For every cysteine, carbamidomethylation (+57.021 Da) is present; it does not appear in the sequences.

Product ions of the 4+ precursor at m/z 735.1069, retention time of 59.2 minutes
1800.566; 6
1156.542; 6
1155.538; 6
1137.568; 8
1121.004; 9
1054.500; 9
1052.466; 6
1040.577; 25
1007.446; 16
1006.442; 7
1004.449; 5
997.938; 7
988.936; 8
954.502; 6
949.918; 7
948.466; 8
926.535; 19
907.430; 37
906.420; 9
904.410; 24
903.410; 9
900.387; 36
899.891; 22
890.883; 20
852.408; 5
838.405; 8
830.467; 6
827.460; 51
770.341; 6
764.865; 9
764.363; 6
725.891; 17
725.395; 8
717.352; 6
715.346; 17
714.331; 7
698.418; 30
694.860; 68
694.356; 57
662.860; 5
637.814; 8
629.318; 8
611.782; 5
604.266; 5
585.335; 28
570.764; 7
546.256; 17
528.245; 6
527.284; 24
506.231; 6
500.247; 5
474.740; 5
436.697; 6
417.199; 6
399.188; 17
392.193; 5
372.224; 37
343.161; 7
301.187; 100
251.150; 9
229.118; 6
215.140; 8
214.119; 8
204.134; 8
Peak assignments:
m/z 204.13: y2 +GK
m/z 301.19: y3 +P
m/z 372.22: y4 +A
m/z 585.34: y6 +NV
m/z 698.42: y7 +I
m/z 827.46: y8 +E
m/z 926.54: y9 +V
m/z 1040.58: y10 +N
m/z 770.34: b13^2+
m/z 899.89: b16^2+ +SGD
m/z 1006.44: b18^2+ +VN
m/z 611.78: b10-H2O^2+
m/z 890.88: b16-H2O^2+
m/z 997.94: b18-NH3^2+
m/z 343.16: int(NVE)
m/z 900.39: b16^2+ isotope
Plausible peptides:
1. [Acetyl]-NHKEEMSQLTGQNSGDVNVEINVAPGK - 0.90
Modified residues: acetylation on the N-terminus; Elemental formula: C121H197N37O46S; Mass error: +1.7 ppm; Matched intensity: 42%; Cleavages seen: 10 of 26; Protein: Keratin, type I cytoskeletal 9 (KRT9, P35527); Protein's organism: Homo sapiens; Order not fixed by the main ion series: N1-N13, S14-D16, N22-V23, G26-K27

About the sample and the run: Sampled organism(s): Homo sapiens. The sample: strain: A549; material: cells; treatment: TNF-alpha; extract: FLAG-TNF receptor complex pull-down, in-gel digestion; method: SILAC labelling; fraction: 2. Enzyme used for proteolysis: trypsin. Dissociation method: HCD.